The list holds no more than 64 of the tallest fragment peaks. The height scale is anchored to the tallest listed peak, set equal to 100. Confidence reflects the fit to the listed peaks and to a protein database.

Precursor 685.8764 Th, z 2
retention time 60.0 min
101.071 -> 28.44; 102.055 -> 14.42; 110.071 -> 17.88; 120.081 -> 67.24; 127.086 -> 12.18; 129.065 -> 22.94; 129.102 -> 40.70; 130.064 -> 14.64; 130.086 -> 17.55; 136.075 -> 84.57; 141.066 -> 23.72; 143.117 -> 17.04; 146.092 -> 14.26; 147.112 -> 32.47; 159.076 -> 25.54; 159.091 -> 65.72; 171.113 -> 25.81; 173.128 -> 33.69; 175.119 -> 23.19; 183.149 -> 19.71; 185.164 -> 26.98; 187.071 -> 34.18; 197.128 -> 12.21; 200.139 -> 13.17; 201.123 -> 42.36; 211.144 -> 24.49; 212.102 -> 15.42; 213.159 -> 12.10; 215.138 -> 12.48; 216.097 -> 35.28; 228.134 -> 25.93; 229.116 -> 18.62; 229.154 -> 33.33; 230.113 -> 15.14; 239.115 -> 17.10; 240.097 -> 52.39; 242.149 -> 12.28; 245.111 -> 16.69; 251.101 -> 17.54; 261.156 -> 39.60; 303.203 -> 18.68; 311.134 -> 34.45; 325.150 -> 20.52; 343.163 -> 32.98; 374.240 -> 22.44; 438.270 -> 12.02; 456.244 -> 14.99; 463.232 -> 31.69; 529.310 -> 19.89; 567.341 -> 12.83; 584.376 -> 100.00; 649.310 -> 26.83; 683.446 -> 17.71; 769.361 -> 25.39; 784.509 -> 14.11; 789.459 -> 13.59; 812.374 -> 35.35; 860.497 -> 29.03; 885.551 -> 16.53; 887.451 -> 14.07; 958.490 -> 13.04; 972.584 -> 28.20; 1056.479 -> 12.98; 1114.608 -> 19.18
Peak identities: {"147.112": "y1 +K", "261.156": "y2 +N", "374.240": "y3 +L", "584.376": "y5 +PL", "683.446": "y6 +V", "129.102": "y1-H2O", "130.086": "y1-NH3", "239.115": "b2-H2O", "240.097": "b2-NH3", "311.134": "b3-NH3", "769.361": "b7-H2O", "101.071": "a1", "438.270": "int(PLLN)", "159.091": "W immonium"}
ID: QQASSWVPLLNK
Match confidence: firm, 99%
Elemental formula: C62H99N17O18; Bonds covered: 5 of 11; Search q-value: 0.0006; Protein match: Secreted frizzled-related protein 1 (SFRP1, Q8N474); Position in protein: 92-103
Looks chimeric with: ADEGWYWC[Carbamidomethyl]GVK, 2+, precursor 685.80. Ions: b2 187.071, y3 303.203, y4 463.232, y5 649.310, y6 812.374

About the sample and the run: The sample was prepared from Homo sapiens. Conditions of this sample: material: saliva. The protease used was trypsin. Precursors were fragmented using HCD; instrument: Q Exactive.